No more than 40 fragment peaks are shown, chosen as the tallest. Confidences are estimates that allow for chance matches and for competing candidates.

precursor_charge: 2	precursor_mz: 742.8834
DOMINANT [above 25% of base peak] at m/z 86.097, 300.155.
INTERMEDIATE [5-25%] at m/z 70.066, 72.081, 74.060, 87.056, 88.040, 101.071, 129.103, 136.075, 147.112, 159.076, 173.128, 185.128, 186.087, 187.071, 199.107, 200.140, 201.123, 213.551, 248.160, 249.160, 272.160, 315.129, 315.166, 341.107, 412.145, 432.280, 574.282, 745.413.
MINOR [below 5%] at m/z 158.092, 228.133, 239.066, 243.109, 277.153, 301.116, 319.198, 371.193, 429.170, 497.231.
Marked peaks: 147.11 (y1 +K) | 248.16 (y2 +T) | 319.20 (y3 +A) | 432.28 (y4 +L) | 745.41 (y7 +PTD) | 187.07 (b2 +DA) | 300.16 (b3 +I) | 371.19 (b4 +A) | 129.10 (y1-18) | 88.04 (a1) | 159.08 (a2) | 272.16 (a3) | 185.13 (internal-AI) | 199.11 (internal-PT) | 243.11 (internal-AGN) | 70.07 (imm(P)) | 74.06 (imm(T)) | 86.10 (imm(L/I)) | 87.06 (imm(N))
Leading candidate: DAIAGNPTPTDLATK
Confidence: firm, 99%
Also possible: n/a
Chemical formula: C63H105N17O24
Calculated monoisotopic mass: 1483.7518 Da
Backbone bonds with an ion: 8 of 14
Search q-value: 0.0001
Precursor neutral mass: 1483.752 Da
Stretches of unproven order: D1-A2, G5-T8, P9-D11

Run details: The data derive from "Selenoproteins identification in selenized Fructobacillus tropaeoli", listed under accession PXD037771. Sample: Fructobacillus tropaeoli. Recorded for this sample: strain: CRL 2034; material: cell-free extract; medium: MRSf; time: 24 h growth; extract: size-exclusion chromatography selenium peak fraction, trypsin digest. Digest: trypsin. Note that the data were acquired on Q Exactive HF with HCD fragmentation.